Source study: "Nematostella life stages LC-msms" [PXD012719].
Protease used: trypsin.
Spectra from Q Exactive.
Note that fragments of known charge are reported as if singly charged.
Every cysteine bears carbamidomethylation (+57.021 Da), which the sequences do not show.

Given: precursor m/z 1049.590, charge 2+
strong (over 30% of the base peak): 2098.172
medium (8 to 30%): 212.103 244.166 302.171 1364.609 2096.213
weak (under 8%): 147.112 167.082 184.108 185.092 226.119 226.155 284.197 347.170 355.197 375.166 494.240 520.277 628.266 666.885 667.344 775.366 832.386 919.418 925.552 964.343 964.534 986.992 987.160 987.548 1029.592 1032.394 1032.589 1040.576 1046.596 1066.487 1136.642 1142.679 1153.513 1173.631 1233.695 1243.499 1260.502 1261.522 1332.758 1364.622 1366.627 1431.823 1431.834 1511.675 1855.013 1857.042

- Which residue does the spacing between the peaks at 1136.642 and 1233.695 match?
  A difference of 97.053 is observed; it matches proline (P), residue mass 97.053.

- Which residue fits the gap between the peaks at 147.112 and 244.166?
  The two peaks differ by 97.054; this matches proline (P), residue mass 97.053.

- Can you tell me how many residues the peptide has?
  Residue count: 19.

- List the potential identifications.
  GLLLASVRDPNPVVFFEPK
Est. probability: 99%
Other possibilities: nothing close

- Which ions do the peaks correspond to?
  y1 = 147.112 | y2 = 244.166 | y4 = 520.277 | y5 = 667.344 | y10 = 1173.631 | y17(2+) = 964.534 | b3 = 284.197 | b9 = 925.552 | b11 = 1136.642 | b12 = 1233.695 | b13 = 1332.758 | b13(2+) = 666.885 | b14 = 1431.834 | b17 = 1855.013 | y2-18 = 226.155 | y3-18 = 355.197 | precursor-18(2+) = 1040.576 | precursor = 2098.172

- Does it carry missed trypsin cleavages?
  No cut occurred after R8, so the count is 1.

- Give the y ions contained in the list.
  y1, y2, y4, y5, y10 and y17.